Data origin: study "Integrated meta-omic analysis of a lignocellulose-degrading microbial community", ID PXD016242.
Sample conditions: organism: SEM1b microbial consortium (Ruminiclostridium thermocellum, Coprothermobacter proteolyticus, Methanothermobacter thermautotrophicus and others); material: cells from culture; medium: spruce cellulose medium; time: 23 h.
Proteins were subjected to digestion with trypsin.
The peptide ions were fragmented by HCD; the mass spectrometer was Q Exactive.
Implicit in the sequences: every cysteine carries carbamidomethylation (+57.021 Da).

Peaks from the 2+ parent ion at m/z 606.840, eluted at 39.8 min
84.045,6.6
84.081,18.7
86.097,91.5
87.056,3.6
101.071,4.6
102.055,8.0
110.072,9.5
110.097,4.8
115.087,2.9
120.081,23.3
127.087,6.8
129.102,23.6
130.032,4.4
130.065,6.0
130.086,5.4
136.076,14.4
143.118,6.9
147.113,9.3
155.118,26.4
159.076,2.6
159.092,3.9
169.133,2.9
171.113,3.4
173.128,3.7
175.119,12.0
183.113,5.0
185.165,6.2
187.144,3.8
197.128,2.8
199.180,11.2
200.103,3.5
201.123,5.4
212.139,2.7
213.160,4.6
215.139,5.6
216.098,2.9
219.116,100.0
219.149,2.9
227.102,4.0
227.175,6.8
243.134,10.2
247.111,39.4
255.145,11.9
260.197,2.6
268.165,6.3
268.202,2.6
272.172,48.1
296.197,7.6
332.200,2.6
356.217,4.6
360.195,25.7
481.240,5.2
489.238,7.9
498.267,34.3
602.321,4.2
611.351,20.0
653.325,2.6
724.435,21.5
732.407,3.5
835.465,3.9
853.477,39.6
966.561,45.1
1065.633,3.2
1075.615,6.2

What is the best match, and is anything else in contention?
M(ox)VIELLPQ(deam)PR
Probability correct: 0.98

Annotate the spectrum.
219.12: a2
86.10: immonium L/I
272.17: y2
966.56: y8
853.48: y7
247.11: b2
498.27: y4
360.20: b3
724.44: y6
611.35: y5
175.12: y1
255.15: y2-NH3
199.18: internal LL-CO
243.13: internal IE
102.06: immonium E
489.24: b4
296.20: b3-CH4SO
227.18: internal LL
84.05: immonium E-H2O
185.17: internal VI-CO
215.14: internal IE-CO
481.24: y4-NH3
183.11: b2-CH4SO
213.16: internal VI
356.22: internal IEL
602.32: b5
227.10: internal PQ(deam)
835.47: y7-H2O
1065.63: y9
332.20: a3

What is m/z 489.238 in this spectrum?
The annotation at m/z 489.238 is b4, which stands for the first 4 residues (MVIE), charge 1+.

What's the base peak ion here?
The ion a2 gives the peak at m/z 219.116; it corresponds to the first 2 residues (MV), charge 1+, minus CO.

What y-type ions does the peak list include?
y1, y2, y4, y5, y6, y7, y8 and y9.

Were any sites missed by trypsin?
None.